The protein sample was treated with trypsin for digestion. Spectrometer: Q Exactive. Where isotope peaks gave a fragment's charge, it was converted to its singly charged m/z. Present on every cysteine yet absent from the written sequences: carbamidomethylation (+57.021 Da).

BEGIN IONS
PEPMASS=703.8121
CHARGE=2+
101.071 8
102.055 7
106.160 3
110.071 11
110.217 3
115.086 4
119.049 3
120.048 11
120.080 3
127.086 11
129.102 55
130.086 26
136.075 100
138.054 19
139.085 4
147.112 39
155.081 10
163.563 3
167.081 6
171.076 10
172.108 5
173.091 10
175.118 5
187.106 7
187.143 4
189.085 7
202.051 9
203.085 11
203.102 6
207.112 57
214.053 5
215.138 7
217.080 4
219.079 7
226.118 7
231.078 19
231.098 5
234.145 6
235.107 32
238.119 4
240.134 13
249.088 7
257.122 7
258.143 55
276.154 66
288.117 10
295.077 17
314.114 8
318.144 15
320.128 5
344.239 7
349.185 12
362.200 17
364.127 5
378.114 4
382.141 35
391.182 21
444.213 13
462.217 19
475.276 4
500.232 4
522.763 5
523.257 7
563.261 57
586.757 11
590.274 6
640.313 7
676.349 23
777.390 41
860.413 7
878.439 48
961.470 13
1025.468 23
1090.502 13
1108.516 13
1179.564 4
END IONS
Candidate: YAM(+15.99)M(+15.99)TTITADEK, probability 0.99
Observed mass: 1405.610 Da
Order taken from the database: Y1-A2
Fragment annotation: 102.06 [imm(E)]; 129.10 [y1-H2O]; 130.09 [y1-NH3]; 136.08 [imm(Y)]; 147.11 [y1]; 155.08 [internal-TA-H2O]; 173.09 [internal-TA]; 187.14 [internal-TI-CO]; 203.10 [internal-TT]; 207.11 [a2]; 215.14 [internal-TI]; 219.08 [internal-AM(+15.99)]; 231.08 [internal-M(+15.99)T-H2O]; 235.11 [b2]; 249.09 [internal-M(+15.99)T]; 258.14 [y2-H2O]; 276.15 [y2]; 288.12 [internal-TAD]; 295.08 [internal-M(+15.99)M(+15.99)]; 318.14 [b3-CH4SO]; 364.13 [b3-H2O]; 382.14 [b3]; 391.18 [y3]; 444.21 [y4-H2O]; 462.22 [y4]; 563.26 [y5]; 586.76 [y10++]; 676.35 [y6]; 777.39 [y7]; 878.44 [y8]; 1025.47 [y9]; 1108.52 [y10-CH4SO]